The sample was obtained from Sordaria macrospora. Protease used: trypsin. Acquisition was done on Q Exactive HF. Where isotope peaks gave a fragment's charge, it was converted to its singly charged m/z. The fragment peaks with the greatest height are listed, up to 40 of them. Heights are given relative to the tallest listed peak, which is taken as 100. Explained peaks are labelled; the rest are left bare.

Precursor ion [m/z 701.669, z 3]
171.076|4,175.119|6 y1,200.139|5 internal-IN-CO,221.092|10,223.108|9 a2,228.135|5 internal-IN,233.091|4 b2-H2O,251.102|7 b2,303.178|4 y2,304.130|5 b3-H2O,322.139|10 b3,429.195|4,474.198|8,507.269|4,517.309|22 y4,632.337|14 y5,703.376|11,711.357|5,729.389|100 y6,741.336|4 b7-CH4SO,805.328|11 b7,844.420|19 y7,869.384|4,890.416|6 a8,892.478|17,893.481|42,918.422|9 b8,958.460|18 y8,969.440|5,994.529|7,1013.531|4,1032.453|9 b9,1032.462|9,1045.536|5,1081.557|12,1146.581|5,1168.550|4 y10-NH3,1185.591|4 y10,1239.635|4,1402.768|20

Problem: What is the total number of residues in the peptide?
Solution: Residue count: 18.

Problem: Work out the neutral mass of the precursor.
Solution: 2101.985 Da; that is (m/z − 1.00728) times 3.

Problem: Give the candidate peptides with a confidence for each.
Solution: YSAQM(ox)HAINLNDPDTLQR
Confidence in the match: 99%
Lower-ranked matches: none in contention

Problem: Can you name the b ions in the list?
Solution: b2, b3, b7, b8 and b9.

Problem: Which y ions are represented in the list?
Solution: y1, y2, y4, y5, y6, y7, y8 and y10.

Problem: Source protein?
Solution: Eukaryotic translation initiation factor 3 subunit A (TIF32, A0A8S8ZVP5), residues 238 to 255.

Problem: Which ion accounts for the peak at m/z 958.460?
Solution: Assignment for m/z 958.460: y8, i.e. the last 8 residues (NDPDTLQR), charge 1+.